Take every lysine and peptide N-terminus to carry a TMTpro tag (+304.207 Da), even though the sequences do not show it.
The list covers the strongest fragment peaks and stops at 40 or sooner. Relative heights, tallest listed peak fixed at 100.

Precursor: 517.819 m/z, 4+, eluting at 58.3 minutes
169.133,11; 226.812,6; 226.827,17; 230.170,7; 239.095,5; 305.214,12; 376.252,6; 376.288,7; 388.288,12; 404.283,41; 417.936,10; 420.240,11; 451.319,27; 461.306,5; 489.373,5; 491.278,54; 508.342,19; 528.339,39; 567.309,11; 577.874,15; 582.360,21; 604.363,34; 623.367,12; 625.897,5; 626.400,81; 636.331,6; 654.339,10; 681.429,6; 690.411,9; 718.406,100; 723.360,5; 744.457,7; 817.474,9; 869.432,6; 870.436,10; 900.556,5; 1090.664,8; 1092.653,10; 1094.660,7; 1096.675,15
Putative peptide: ADLNVPVKDGK
ID confidence: confident, 99%
Modifications: only the fixed ones
Theoretical neutral mass: 2067.2510 Da
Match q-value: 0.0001
Residues whose order the peaks leave open: none
Interpreted peaks: 305.214 intact tag; 376.252 b1; 417.936 y6+++; 451.319 y1; 491.278 b2; 508.342 y2; 528.339 y4++; 577.874 y5++; 604.363 b3; 623.367 y3; 626.400 y6++; 690.411 a4; 718.406 b4; 744.457 PVKD internal; 817.474 b5

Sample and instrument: Protease used: trypsin. Instrument used: Orbitrap Fusion Lumos.